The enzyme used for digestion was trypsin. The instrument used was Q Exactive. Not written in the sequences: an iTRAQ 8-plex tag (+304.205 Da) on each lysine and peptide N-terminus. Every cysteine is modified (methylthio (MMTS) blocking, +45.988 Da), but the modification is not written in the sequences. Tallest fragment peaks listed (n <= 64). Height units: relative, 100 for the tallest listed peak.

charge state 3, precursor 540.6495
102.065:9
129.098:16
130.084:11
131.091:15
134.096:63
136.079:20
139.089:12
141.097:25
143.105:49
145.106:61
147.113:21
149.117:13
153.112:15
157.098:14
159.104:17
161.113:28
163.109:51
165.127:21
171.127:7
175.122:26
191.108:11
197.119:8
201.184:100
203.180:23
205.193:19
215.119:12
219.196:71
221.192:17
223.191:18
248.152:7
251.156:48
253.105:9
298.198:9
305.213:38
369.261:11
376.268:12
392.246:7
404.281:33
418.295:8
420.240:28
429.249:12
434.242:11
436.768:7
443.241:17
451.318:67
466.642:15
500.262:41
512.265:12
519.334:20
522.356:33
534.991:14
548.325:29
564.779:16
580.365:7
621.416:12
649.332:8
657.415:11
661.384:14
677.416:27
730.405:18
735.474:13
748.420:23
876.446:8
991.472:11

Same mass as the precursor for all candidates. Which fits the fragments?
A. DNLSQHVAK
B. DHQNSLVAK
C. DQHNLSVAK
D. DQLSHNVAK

D; DQLSHNVAK. Matched fragment ions of the b and y series: 5 for A, 5 for B, 5 for C and 9 for D.

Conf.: confident, 99%
Peak labels: 305.21 [tag ion], 392.25 [a1], 420.24 [b1], 436.77 [y5++], 443.24 [b5++], 451.32 [y1], 500.26 [b6++], 522.36 [y2], 661.38 [b3], 730.41 [b4-H2O], 735.47 [y4], 748.42 [b4]